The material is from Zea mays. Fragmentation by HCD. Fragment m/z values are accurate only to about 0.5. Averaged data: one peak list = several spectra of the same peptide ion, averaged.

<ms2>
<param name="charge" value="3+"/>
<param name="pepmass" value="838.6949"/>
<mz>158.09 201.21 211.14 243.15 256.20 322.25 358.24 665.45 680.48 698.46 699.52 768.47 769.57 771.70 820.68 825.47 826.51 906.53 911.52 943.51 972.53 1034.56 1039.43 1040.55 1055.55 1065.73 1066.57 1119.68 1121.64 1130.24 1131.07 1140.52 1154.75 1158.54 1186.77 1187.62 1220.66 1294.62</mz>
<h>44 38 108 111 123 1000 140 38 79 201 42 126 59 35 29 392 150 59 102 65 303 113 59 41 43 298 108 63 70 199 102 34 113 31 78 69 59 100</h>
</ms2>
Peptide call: AALEDMGYRDGDTM(ox)FGAPYDFR
ID confidence: likely, 80%
Also possible: AALEDM(ox)GYRDGDTMFGAPYDFR (unlikely, 5%)
Fragment assignments for the first candidate:
- 322.25: y_2
- 768.47: y_6
- 825.47: y_7
- 972.53: y_8
- 1119.68: y_9
- 1220.66: y_10
- 1065.73: y_18(2+)
- 1130.24: y_19(2+)
- 1186.77: y_20(2+)
- 256.20: b_3
- 1294.62: b_12
- 698.46: b_13(2+)
- 1039.43: b_19(2+)
- 158.09: y_1-NH3
- 680.48: y_5-NH3
- 769.57: y_6 iso1
- 826.51: y_7 iso1